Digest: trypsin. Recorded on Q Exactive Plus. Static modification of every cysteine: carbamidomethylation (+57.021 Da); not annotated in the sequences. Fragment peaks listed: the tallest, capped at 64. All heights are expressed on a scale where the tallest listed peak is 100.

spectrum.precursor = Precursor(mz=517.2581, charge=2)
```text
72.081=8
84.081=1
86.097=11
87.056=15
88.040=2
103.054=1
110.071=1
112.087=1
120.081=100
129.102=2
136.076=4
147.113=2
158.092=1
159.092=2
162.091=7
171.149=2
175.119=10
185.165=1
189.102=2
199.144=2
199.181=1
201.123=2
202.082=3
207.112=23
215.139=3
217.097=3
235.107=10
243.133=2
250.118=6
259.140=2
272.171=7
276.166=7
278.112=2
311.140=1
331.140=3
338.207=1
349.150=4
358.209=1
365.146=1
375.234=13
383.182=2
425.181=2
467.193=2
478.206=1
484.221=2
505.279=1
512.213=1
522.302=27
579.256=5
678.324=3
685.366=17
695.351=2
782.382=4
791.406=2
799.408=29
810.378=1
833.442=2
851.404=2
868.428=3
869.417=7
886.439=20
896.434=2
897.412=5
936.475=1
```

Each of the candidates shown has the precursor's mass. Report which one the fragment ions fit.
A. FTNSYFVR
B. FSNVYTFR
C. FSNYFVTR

C - FSNYFVTR. Compare the matched b and y ions: 2 for A, 6 for B and 10 for C.

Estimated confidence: 99%
Annotation:
- 72.081: imm(V)
- 87.056: imm(N)
- 112.087: imm(R-NH3)
- 120.081: imm(F)
- 136.076: imm(Y)
- 158.092: y1-NH3
- 175.119: y1
- 201.123: int VT
- 202.082: int SN
- 207.112: a2
- 217.097: b2-H2O
- 235.107: b2
- 250.118: int NY-CO
- 259.140: y2-NH3
- 276.166: y2
- 278.112: int NY
- 311.140: int YF
- 331.140: b3-H2O
- 349.150: b3
- 358.209: y3-NH3
- 365.146: int SNY
- 375.234: y3
- 425.181: int NYF
- 484.221: a4
- 505.279: y4-NH3
- 512.213: b4
- 522.302: y4
- 685.366: y5
- 782.382: y6-NH3
- 799.408: y6
- 868.428: y7-H2O
- 869.417: y7-NH3
- 886.439: y7